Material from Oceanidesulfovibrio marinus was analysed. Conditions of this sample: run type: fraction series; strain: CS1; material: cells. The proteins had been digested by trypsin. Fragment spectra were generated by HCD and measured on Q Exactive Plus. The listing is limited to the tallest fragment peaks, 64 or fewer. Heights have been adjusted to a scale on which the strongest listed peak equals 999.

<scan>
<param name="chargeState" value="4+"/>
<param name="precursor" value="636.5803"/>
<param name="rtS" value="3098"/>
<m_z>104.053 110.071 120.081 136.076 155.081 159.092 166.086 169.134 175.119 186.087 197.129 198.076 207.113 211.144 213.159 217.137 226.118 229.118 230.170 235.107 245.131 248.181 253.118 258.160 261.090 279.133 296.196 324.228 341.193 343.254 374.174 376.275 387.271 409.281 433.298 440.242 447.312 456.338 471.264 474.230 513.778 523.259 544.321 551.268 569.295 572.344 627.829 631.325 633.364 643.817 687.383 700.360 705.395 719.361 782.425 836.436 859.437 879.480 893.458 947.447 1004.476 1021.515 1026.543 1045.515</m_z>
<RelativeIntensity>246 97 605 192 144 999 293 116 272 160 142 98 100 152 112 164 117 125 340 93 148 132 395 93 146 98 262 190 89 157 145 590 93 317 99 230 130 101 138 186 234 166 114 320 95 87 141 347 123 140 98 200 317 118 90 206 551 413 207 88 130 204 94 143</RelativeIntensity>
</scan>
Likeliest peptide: (+229.16)-ESGQLDWVLMEFPTHQGIAR (prob. 0.99)
Mods: a TMT 6/10/11-plex tag on the N-terminus
Chemical formula: C111[13C]4H176N29[15N]O33S
Monoisotopic mass: 2542.2841 Da
Mass error: +3.1 ppm
Explained intensity: 42%
Bonds covered: 11 of 19
Residues the ladder does not order: E1-Q4, L5-D6, M10-E11, Q16-A19
Peak labels: 104.053 (Imm-M), 110.071 (Imm-H), 120.081 (Imm-F), 159.092 (Imm-W), 175.119 (y1), 230.170 (intact tag), 341.193 (y6^2+), 374.174 (int LME), 440.242 (y8^2+), 513.778 (y9^2+), 544.321 (y5), 569.295 (y10-H2O^2+), 631.325 (b4), 643.817 (y11^2+), 700.360 (y12^2+), 782.425 (y7), 859.437 (b6), 879.480 (y8), 1026.543 (y9), 1045.515 (b7)